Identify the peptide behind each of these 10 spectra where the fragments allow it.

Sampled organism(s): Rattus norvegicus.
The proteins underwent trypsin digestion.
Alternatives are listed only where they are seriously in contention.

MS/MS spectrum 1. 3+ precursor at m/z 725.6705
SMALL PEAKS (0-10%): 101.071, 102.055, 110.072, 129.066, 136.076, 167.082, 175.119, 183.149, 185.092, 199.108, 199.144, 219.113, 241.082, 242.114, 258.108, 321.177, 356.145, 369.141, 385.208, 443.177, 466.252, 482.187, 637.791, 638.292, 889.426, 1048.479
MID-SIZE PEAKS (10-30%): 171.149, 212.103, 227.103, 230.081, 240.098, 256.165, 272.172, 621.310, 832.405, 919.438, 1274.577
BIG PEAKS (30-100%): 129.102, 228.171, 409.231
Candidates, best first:
  [Carbamidomethyl]-VVEQEGTTPEESPNPDHPR, more likely than not
Labelled peaks: y1 175.119 | y2 272.172 | y3 409.231 | y5 621.310 | y7 832.405 | y8 919.438 | y9 1048.479 | y11 1274.577 | y11^2 637.791 | b2 256.165 | b3 385.208 | a1 129.102 | a2 228.171 | internal SP-H2O 167.082 | internal SP 185.092 | internal TP 199.108 | internal PN 212.103 | internal PE 227.103 | internal EQ-H2O 240.098 | internal EQ 258.108 | internal PEE 356.145 | internal PEES 443.177 | immonium Q 101.071 | immonium E 102.055 | immonium H 110.072 | y11^2 iso1 638.292

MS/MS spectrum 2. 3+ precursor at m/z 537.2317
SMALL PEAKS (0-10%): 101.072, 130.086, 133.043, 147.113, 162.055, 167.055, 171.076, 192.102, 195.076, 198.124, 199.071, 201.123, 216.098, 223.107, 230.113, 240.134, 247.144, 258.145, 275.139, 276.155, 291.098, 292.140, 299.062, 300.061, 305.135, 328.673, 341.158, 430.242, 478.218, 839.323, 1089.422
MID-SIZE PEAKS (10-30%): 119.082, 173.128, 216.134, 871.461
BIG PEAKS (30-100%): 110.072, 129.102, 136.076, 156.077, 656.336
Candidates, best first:
  KYTQSYSNC[Carbamidomethyl]HGQH, highly likely
Monoisotopic mass: 1608.6739 Da
Specificity: one end was not made by the enzyme
Labelled peaks: y1 156.077 | y3 341.158 | y4 478.218 | y7 839.323 | y9 1089.422 | b2-NH3 275.139 | immonium Q 101.072 | immonium H 110.072 | immonium C(cam) 133.043 | immonium Y 136.076

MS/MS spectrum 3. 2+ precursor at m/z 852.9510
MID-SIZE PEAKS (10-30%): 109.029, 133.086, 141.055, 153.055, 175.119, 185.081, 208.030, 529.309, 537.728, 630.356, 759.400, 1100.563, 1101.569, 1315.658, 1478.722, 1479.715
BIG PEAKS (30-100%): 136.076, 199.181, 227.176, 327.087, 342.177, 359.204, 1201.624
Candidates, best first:
  LIYNTNNLQ[Deamidated]TGIPSR, highly likely
Monoisotopic mass: 1703.8842 Da
Labelled peaks: y1 175.119 | y3 359.204 | y5 529.309 | y6 630.356 | y7 759.400 | y10 1100.563 | y11 1201.624 | y12 1315.658 | y13 1478.722 | b2 227.176 | y3-NH3 342.177 | a2 199.181 | immonium Y 136.076 | y10 iso1 1101.569 | y13 iso1 1479.715

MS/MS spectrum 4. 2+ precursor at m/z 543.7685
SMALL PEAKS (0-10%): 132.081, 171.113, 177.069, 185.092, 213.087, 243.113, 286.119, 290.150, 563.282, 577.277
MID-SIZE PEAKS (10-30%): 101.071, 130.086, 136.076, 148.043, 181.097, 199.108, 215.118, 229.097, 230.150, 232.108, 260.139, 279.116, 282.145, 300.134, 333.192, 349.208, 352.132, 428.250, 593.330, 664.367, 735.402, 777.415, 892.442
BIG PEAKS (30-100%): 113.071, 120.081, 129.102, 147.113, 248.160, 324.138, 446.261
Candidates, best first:
  [Carbamidomethyl]-M[Oxidation]FAAFPTTK, more likely than not
Labelled peaks: y1 147.113 | y2 248.160 | y3 349.208 | y4 446.261 | y5 593.330 | y6 664.367 | y7 735.402 | b2 352.132 | y1-H2O 129.102 | y1-NH3 130.086 | y2-H2O 230.150 | y4-H2O 428.250 | y4-NH3^2 215.118 | b5-CH4SO 577.277 | a1 177.069 | a2 324.138 | internal PT-CO 171.113 | internal PT-H2O 181.097 | internal PT 199.108 | internal FAA 290.150 | immonium F 120.081

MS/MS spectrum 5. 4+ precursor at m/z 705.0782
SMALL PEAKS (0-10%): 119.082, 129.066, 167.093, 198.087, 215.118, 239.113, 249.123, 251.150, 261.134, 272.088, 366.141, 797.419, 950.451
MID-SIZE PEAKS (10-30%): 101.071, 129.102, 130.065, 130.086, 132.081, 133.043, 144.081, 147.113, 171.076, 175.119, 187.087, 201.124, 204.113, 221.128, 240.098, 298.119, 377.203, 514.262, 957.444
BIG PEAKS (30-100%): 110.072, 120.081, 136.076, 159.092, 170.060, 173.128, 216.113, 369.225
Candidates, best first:
  WQQGNTFTC[Carbamidomethyl]SVLHEGLHNH[Carbamidomethyl]HTEK, less likely
  WQQGNTFTC[Carbamidomethyl]SVLHEGLH[Carbamidomethyl]NHHTEK, less likely
  WQQGNTFTC[Carbamidomethyl]SVLH[Carbamidomethyl]EGLHNHHTEK, less likely
The fragments leave the site open.
Labelled peaks (best match): y1 147.113 | y3 377.203 | y4 514.262 | y1-H2O 129.102 | y1-NH3 130.086 | y4-NH3^2 249.123 | b2-NH3 298.119 | immonium Q 101.071 | immonium H 110.072 | immonium F 120.081 | immonium C(cam) 133.043 | immonium W 159.092

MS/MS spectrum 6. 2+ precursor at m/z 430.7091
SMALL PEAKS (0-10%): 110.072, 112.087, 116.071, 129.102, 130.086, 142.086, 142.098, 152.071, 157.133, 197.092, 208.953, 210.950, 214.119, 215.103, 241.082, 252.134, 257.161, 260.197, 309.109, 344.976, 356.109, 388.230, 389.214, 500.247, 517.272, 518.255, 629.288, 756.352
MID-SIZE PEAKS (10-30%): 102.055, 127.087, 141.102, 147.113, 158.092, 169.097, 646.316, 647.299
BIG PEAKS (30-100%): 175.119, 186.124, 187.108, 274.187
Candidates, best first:
  NVEEN[Deamidated]VR, almost certain
Monoisotopic mass: 859.4036 Da
Labelled peaks: y1 175.119 | y2 274.187 | y3 389.214 | y4 518.255 | y5 647.299 | b2 214.119 | y1-NH3 158.092 | y2-NH3 257.161 | y4-H2O 500.247 | y5-H2O 629.288 | b2-NH3 197.092 | a2 186.124 | internal N[Deamidated]V-CO 187.108 | internal N[Deamidated]V 215.103 | immonium E 102.055 | immonium R-NH3 112.087

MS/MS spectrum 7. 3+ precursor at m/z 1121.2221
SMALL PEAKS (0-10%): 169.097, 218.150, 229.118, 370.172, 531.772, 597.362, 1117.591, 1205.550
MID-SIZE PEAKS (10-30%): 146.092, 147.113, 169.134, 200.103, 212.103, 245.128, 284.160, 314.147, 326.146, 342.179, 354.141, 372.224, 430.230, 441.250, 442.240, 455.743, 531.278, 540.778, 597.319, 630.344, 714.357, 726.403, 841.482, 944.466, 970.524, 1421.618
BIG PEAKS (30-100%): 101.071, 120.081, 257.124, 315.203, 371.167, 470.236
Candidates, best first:
  [Carbamidomethyl]-AQNVPFPVSTLVEFVIAATDC[Carbamidomethyl]TGQEVTDPAK, about even
Labelled peaks: y1 147.113 | y2 218.150 | y3 315.203 | y4 430.230 | y5 531.278 | y6 630.344 | y9 944.466 | y11 1205.550 | y13 1421.618 | b2 257.124 | b3 371.167 | b4 470.236 | b6 714.357 | b3-NH3 354.141 | a1 101.071 | a4 442.240 | internal PA 169.097 | internal VE 229.118 | internal PF 245.128 | internal PVS 284.160 | internal QNV 342.179 | internal VPFP 441.250 | internal PVSTLV 597.362 | immonium F 120.081

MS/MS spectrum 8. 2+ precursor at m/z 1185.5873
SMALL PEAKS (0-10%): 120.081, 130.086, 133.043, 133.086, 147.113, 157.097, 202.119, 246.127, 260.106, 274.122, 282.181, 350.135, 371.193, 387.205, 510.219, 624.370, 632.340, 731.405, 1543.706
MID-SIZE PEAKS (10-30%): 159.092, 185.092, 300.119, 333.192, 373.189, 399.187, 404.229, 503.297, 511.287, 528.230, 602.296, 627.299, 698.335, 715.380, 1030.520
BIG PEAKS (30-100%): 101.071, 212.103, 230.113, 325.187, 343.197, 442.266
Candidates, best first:
  [Carbamidomethyl]-ATLVC[Carbamidomethyl]LISDFYPSDVEVAWK, more likely than not
Labelled peaks: y1 147.113 | y2 333.192 | y3 404.229 | y4 503.297 | y5 632.340 | y6 731.405 | b2 230.113 | b3 343.197 | b4 442.266 | b5 602.296 | b6 715.380 | b9 1030.520 | y1-NH3 130.086 | y3-NH3 387.205 | b2-H2O 212.103 | b3-H2O 325.187 | a1 101.071 | a2 202.119 | internal PS-CO 157.097 | internal PS 185.092 | internal C[Carbamidomethyl]L-CO 246.127 | internal VC[Carbamidomethyl] 260.106 | internal C[Carbamidomethyl]L 274.122 | internal PSD 300.119 | internal SDF 350.135 | internal LVC[Carbamidomethyl] 373.189 | internal PSDV 399.187 | internal PSDVE 528.230 | internal PSDVEV 627.299 | immonium F 120.081 | immonium C(cam) 133.043 | immonium W 159.092

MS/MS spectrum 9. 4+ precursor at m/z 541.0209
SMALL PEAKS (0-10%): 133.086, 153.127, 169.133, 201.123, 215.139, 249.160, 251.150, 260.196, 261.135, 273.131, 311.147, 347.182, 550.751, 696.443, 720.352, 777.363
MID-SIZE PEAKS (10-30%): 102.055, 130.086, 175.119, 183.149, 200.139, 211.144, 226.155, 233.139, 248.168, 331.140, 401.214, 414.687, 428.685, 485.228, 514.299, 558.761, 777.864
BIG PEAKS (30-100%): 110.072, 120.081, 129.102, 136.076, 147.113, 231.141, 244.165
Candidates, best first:
  NLHPLNELFPLAYIEDPK with a calcium ion in place of two protons (+37.947 Da); the site is not settled, about even
Labelled peaks: y1 147.113 | y2 244.165 | b7^2 428.685 | b8^2 485.228 | b9^2 558.761 | y1-H2O 129.102 | y1-NH3 130.086 | y2-H2O 226.155 | b3-H2O 347.182 | a2 200.139 | internal PL-CO 183.149 | internal PL 211.144 | internal LH 251.150 | immonium E 102.055 | immonium H 110.072 | immonium F 120.081 | immonium Y 136.076

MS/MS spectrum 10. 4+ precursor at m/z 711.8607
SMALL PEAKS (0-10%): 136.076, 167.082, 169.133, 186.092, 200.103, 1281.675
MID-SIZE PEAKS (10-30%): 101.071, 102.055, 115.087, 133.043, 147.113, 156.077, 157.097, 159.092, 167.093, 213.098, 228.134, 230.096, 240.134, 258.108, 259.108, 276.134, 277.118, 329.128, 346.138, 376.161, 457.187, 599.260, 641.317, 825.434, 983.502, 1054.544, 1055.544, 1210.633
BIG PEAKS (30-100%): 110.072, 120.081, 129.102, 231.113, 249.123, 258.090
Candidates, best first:
  EFSPC[Carbamidomethyl]AQAAFQKVVAGVASALAHKYH[Carbamidomethyl], about even
Labelled peaks: y1 213.098 | y2 376.161 | y4 641.317 | y6 825.434 | y8 983.502 | y9 1054.544 | y11 1210.633 | y12 1281.675 | b2 277.118 | b2-H2O 259.108 | b3-H2O 346.138 | a1 102.055 | a2 249.123 | internal GV-CO 129.102 | internal GV 157.097 | internal AQ 200.103 | internal VAG 228.134 | internal PC[Carbamidomethyl]-CO 230.096 | internal PC[Carbamidomethyl] 258.090 | internal FQ 276.134 | internal PC[Carbamidomethyl]A 329.128 | internal PC[Carbamidomethyl]AQ 457.187 | internal PC[Carbamidomethyl]AQAA 599.260 | immonium Q 101.071 | immonium H 110.072 | immonium F 120.081 | immonium C(cam) 133.043 | immonium Y 136.076 | y9 iso1 1055.544